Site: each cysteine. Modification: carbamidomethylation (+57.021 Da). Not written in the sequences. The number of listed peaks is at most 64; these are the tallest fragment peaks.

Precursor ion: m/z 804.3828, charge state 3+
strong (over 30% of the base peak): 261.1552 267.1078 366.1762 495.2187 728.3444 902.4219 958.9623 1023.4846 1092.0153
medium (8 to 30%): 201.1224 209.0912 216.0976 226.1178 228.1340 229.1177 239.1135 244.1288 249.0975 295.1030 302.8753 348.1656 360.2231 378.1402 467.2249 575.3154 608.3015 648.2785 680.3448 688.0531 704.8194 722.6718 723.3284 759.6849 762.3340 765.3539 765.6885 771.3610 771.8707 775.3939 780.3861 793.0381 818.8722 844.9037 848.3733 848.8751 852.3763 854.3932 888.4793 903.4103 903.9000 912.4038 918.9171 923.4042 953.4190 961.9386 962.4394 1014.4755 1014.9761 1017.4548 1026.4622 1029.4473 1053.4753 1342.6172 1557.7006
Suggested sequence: VQ(+0.98)HELDEAEERADIAESQVNK
Conf.: high
Alternative assignments: n/a
Calculated mass: 2410.1248 Da
Precursor error: +0.7 ppm
Share of listed intensity explained: 76%
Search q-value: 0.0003
Precursor neutral mass: 2410.127 Da
Identified fragments: 728.3444: y19³⁺ | 1023.4846: y18²⁺ | 261.1552: y2 | 958.9623: y17²⁺ | 267.1078: int. Q(+0.98)H | 366.1762: b3 | 495.2187: b4 | 902.4219: y16²⁺ | 1092.0153: y19²⁺ | 680.3448: y12²⁺ | 962.4394: b17²⁺ | 854.3932: b15²⁺ | 201.1224: a2 | 762.3340: b13²⁺ | 918.9171: b16²⁺ | 244.1288: y2-NH3 | 844.9037: y15²⁺ | 360.2231: y3 | 818.8722: b14²⁺ | 723.3284: b6 | 575.3154: y5 | 953.4190: b17-H2O²⁺ | 1026.4622: b18²⁺ | 1017.4548: b18-H2O²⁺ | 775.3939: y7 | 780.3861: y14²⁺ | 1014.9761: y18-NH3²⁺ | 888.4793: y8 | 239.1135: int. Q(+0.98)H-CO | 216.0976: int. SQ | 348.1656: b3-H2O | 852.3763: b7 | 608.3015: b5 | 771.8707: y14-NH3²⁺ | 771.3610: y20³⁺ | 229.1177: b2 | 704.8194: b12²⁺ | 228.1340: int. QV | 1014.4755: y18-H2O²⁺ | 923.4042: b8 | 467.2249: a4

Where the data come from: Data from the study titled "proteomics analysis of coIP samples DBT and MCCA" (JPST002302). The origin of the sample is Mus musculus. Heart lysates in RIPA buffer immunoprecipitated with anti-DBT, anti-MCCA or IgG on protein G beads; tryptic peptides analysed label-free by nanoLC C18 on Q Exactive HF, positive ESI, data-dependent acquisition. Recorded for this sample: treatment: anti-MCCA antibody pull-down. Proteins were cut into peptides with trypsin. Precursor fragmentation: HCD.